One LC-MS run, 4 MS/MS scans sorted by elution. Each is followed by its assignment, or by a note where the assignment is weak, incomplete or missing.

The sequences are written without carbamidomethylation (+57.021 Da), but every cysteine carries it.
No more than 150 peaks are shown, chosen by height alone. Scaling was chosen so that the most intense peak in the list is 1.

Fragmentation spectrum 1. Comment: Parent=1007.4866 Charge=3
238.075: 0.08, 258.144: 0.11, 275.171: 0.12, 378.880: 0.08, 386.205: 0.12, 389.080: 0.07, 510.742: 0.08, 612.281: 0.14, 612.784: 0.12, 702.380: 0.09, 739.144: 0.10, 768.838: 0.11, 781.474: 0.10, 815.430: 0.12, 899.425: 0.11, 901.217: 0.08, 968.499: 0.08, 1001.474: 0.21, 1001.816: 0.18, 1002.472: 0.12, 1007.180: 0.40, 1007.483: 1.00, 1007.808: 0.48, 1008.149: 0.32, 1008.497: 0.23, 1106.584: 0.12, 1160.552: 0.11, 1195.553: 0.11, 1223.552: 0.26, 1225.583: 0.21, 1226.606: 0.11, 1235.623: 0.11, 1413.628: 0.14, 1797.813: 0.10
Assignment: AGRTGVCICFYQNKEEYQLAQVEQK isolated at M+1
P(correct): 0.80
Runners-up: AGRTGVCICFYQN(+0.98)KEEYQLAQVEQK - 0.10; something else - 0.10
Measured neutral mass: 3019.438 Da (M+1 peak)
Identified fragments, assuming the first:
y2	275.171
y6	702.380
y9	1106.584
y10	1235.623
b8	815.430
b12	1413.628
y2-NH3	258.144
y3-H2O	386.205
prec-NH3 3+	1001.474
prec-NH3 3+ M+1	1001.816

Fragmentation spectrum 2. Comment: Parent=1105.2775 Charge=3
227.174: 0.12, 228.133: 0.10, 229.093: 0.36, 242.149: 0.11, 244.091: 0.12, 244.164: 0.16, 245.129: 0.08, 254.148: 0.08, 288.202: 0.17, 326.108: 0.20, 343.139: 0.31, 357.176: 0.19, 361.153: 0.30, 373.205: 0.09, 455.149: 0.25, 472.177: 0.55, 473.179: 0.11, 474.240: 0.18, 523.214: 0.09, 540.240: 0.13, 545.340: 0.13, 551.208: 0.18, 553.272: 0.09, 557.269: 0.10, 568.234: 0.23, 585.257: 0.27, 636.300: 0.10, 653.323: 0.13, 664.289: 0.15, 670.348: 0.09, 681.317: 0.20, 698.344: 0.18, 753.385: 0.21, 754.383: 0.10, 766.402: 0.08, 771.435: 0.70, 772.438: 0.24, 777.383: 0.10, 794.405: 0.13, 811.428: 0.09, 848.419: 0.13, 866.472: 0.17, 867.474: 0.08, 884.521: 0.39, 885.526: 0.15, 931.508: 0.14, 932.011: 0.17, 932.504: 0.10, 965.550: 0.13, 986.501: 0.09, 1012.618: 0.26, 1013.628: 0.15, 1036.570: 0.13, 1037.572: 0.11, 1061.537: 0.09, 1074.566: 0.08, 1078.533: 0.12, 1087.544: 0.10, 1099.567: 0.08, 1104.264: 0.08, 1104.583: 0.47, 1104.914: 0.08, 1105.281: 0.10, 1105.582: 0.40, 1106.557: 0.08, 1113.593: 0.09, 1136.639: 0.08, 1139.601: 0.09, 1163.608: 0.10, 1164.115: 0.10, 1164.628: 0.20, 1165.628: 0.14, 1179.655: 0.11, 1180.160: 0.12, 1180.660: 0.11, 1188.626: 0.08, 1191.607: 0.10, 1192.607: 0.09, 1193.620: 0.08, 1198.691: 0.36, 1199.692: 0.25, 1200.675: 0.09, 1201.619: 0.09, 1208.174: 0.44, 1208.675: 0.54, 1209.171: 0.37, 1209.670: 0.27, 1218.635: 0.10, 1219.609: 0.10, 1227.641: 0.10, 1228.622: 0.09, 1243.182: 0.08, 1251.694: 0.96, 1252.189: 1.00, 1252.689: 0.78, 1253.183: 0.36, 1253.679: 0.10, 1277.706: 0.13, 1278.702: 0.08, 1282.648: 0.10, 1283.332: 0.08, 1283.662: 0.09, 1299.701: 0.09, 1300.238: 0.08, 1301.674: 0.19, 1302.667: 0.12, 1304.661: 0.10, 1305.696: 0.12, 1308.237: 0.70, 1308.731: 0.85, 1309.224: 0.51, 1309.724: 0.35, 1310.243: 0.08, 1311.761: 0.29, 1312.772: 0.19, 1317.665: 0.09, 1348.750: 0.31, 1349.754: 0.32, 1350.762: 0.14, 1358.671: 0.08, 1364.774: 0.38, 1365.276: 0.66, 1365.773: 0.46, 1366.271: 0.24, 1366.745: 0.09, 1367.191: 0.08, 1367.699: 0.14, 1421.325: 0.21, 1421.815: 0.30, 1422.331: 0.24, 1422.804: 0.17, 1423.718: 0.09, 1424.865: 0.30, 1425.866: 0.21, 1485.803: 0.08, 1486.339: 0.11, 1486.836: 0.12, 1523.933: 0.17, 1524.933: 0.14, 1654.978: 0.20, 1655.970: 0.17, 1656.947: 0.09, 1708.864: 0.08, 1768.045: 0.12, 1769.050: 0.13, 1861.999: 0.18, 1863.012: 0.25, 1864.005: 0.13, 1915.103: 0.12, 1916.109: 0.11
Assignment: NNNELLLSGSENLFLMVILWKIPEKELR isolated at M+1
P(correct): 0.99
Measured neutral mass: 3312.811 Da (M+1 peak)
Residues whose order the peaks leave open: S10-L13, P23-E24, K25-E26, L27-R28
Identified fragments:
y2	288.202
y4	545.340
y6	771.435
y7	884.521
y8	1012.618
y9	1198.691
y10	1311.761
y11	1424.865
y12	1523.933
y13	1654.978
y14	1768.045
y15	1915.103
y19 2+	1179.655
y20 2+	1208.174
y21 2+	1251.694
y22 2+	1308.237
y23 2+	1364.774
y24 2+	1421.325
b2	229.093
b3	343.139
b4	472.177
b5	585.257
b6	698.344
b7	811.428
y21-NH3 2+	1243.182
y22-NH3 2+	1299.701
b3-NH3	326.108
b4-NH3	455.149
b5-NH3	568.234
b6-NH3	681.317
b7-NH3	794.405
a5	557.269
a6	670.348
internal LL	227.174
internal NL	228.133
internal NE	244.091
internal LM	245.129
internal NEL	357.176
b4 M+1	473.179
y6 M+1	772.438
y7 M+1	885.526
y8 M+1	1013.628
y19 2+ M+1	1180.160
y19 2+ M+2	1180.660
y9 M+1	1199.692
y20 2+ M+1	1208.675
y20 2+ M+2	1209.171
y20 2+ M+3	1209.670
y21 2+ M+1	1252.189
y21 2+ M+2	1252.689
y21 2+ M+3	1253.183
y22 2+ M+1	1308.731
y22 2+ M+2	1309.224
y22 2+ M+3	1309.724
y10 M+1	1312.772
y23 2+ M+1	1365.276
y23 2+ M+2	1365.773
y23 2+ M+3	1366.271
y24 2+ M+1	1421.815
y11 M+1	1425.866
y12 M+1	1524.933
y13 M+1	1655.970
y14 M+1	1769.050
y15 M+1	1916.109

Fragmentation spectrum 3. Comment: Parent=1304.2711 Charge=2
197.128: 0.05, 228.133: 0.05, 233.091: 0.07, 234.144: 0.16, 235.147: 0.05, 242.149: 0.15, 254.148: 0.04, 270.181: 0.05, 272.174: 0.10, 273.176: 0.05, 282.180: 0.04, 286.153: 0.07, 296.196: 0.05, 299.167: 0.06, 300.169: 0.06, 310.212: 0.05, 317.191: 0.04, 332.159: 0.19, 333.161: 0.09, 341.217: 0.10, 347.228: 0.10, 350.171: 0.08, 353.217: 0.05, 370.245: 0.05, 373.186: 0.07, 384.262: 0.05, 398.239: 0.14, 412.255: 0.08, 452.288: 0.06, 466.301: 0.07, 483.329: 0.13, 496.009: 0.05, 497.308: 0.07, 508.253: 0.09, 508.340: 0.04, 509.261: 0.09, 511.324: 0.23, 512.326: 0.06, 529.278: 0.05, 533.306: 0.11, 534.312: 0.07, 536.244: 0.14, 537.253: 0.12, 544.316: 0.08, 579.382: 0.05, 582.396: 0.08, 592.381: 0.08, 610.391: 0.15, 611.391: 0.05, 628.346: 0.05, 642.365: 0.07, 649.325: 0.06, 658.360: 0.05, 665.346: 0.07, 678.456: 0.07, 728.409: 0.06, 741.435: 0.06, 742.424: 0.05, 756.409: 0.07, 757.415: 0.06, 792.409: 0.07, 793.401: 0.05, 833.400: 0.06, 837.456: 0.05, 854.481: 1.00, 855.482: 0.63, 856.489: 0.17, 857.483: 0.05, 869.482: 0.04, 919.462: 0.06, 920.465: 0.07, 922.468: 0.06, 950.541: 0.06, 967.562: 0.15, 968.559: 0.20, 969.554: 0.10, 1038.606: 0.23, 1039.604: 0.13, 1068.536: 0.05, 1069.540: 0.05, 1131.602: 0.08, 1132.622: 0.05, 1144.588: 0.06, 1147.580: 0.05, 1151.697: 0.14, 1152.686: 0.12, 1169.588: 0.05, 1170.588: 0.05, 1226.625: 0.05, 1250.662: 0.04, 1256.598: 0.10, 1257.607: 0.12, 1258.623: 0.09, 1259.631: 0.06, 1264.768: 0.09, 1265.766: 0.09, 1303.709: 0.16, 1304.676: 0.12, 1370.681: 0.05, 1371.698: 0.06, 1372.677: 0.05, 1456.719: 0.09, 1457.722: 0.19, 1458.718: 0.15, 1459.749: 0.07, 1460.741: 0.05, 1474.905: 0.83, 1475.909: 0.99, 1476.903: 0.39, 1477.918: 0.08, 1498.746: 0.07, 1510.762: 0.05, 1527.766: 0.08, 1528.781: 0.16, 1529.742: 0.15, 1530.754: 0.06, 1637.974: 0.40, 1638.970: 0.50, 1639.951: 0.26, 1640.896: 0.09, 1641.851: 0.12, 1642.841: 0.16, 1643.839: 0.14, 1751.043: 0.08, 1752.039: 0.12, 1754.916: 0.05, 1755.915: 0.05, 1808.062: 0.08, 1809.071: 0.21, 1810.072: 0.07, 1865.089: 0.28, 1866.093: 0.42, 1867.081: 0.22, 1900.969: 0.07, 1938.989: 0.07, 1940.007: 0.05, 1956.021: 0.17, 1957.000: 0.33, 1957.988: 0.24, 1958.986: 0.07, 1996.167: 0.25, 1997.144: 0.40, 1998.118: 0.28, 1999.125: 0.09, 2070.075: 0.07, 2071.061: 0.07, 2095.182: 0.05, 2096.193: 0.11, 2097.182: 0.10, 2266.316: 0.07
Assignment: GALVGLVMGGLYPILLAIPVNGGLAAR isolated at M+2
P(correct): 0.99
Measured neutral mass: 2606.528 Da (M+2 peak)
Residues whose order the peaks leave open: G1-L3, P13-I14, P19-V20, G22-L24, A25-R27
Identified fragments:
y3	317.191
y6	544.316
y7	658.360
y9	854.481
y10	967.562
y11	1038.606
y12	1151.697
y13	1264.768
y15	1474.905
y16	1637.974
y17	1751.043
y18	1808.062
y19	1865.089
y20	1996.167
y21	2095.182
b3	242.149
b4	341.217
b5	398.239
b6	511.324
b7	610.391
b8	741.435
b11	968.559
b12	1131.602
b17	1638.970
b18	1752.039
y3-NH3	300.169
b7-H2O	592.381
b10-H2O	837.456
b11-H2O	950.541
a5	370.245
a6	483.329
a7	582.396
internal PV	197.128
internal GGL	228.133
internal LVG	270.181
internal AIP	282.180
internal IPV	310.212
b6 M+1	512.326
b7 M+1	611.391
y9 M+1	855.482
y9 M+2	856.489
b11 M+1	969.554
y11 M+1	1039.604
y13 M+1	1265.766
y15 M+1	1475.909
y15 M+2	1476.903
y15 M+3	1477.918
y18 M+1	1809.071
y18 M+2	1810.072
y19 M+1	1866.093
y19 M+2	1867.081
y21 M+1	2096.193
y21 M+2	2097.182

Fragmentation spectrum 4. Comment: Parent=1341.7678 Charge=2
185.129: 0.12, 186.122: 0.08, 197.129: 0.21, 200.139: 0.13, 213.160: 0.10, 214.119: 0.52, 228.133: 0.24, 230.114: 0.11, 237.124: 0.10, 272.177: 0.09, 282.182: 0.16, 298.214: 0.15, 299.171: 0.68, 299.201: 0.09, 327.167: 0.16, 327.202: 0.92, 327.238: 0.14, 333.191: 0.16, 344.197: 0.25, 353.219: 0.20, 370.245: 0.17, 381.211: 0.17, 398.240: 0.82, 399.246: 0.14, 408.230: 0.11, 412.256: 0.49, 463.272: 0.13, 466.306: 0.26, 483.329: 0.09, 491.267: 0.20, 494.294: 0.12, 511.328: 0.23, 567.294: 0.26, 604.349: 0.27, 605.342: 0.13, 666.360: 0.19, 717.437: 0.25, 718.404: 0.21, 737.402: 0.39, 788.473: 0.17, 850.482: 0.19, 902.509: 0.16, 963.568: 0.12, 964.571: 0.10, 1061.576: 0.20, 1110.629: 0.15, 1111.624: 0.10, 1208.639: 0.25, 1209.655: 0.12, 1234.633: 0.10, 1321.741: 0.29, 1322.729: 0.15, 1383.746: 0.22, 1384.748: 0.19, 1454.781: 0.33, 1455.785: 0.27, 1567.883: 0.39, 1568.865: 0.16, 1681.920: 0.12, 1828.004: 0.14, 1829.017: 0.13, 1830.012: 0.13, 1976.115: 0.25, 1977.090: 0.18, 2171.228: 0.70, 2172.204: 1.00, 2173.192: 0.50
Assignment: VNLALPVFFILACLFLIAVSFWK isolated at M+1
P(correct): 0.99
Measured neutral mass: 2681.521 Da (M+1 peak)
Residues whose order the peaks leave open: V1-N2, P6-F8, F9-I10, C13-L14, S20-F21, W22-K23
Identified fragments:
y2	333.191
y4	567.294
y5	666.360
y6	737.402
y7	850.482
y8	963.568
y9	1110.629
y11	1383.746
y12	1454.781
y13	1567.883
y15	1828.004
y18	2171.228
b2	214.119
b3	327.202
b4	398.240
b5	511.328
b4-NH3	381.211
b5-NH3	494.294
a2	186.122
a4	370.245
a5	483.329
internal LA	185.129
internal PV	197.129
internal NL-CO	200.139
internal NL	228.133
internal ALP	282.182
internal LAL	298.214
internal NLA	299.171
internal PVF	344.197
internal FFI	408.230
internal NLAL	412.256
internal PVFF	491.267
internal PVFFI	604.349
internal PVFFIL	717.437
b4 M+1	399.246
y8 M+1	964.571
y9 M+1	1111.624
y11 M+1	1384.748
y12 M+1	1455.785
y15 M+1	1829.017
y15 M+2	1830.012

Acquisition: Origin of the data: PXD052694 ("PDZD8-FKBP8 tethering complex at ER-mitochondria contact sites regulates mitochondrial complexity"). Organism: Mus musculus. Experimental condition: strain: Neuro2a; material: cells; genotype: Pdzd8-V5-TurboID knock-in; treatment: biotin; dose: 50 µM; time: 30 min; medium: DMEM complete; extract: streptavidin-enriched biotinylated peptides. Proteolysis: trypsin. Measured on Q Exactive.